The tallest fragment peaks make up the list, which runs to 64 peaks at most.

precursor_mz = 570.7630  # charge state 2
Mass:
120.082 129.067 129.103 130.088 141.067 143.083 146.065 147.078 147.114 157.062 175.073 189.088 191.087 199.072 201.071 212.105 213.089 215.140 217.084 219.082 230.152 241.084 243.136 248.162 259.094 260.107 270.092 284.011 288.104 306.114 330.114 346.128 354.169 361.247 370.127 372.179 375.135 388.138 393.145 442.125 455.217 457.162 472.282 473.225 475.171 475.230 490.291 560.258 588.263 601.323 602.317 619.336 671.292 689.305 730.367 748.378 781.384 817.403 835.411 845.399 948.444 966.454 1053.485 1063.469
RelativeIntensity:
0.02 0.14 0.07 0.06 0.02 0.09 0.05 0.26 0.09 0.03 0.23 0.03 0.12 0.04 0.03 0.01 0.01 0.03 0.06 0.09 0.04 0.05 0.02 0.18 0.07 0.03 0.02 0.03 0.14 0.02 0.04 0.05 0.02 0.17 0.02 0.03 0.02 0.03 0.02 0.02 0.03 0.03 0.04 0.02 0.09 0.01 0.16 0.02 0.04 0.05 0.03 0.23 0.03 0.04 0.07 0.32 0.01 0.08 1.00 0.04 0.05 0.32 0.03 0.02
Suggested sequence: SSMSEEELTK
Confidence: 0.99
Elemental formula: C45H77N11O21S | Calculated mass: 1139.5016 Da | Precursor error: +8.6 ppm | Order not fixed by the main ion series: none
Peak labels: y7 = 835.411 | y8 = 966.454 | y6 = 748.378 | a2 = 147.078 | b2 = 175.073 | y5 = 619.336 | y2 = 248.162 | y3 = 361.247 | y4 = 490.291 | b3-H2O = 288.104 | internal SM-CO = 191.087 | internal SM = 219.082 | internal SEEE = 475.171 | y1 = 147.114 | y7-H2O = 817.403 | y1-H2O = 129.103 | y6-H2O = 730.367 | internal EE = 259.094 | y1-NH3 = 130.088 | internal SE = 217.084 | internal EE-H2O = 241.084 | internal SEE = 346.128 | y5-H2O = 601.323 | y8-H2O = 948.444 | y2-H2O = 230.152 | y4-H2O = 472.282 | internal SE-H2O = 199.072 | b2-H2O = 157.062 | internal EEE = 388.138 | internal SM-H2O = 201.071 | internal LT = 215.140 | y9 = 1053.485 | internal SE-CO = 189.088 | internal EEL = 372.179 | b3 = 306.114 | internal EEE-H2O = 370.127 | internal EEL-H2O = 354.169 | b4-H2O = 375.135 | b4 = 393.145 | internal EL = 243.136 | internal EELT = 473.225

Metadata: Source organism: Homo sapiens. Note that fragmentation was by HCD.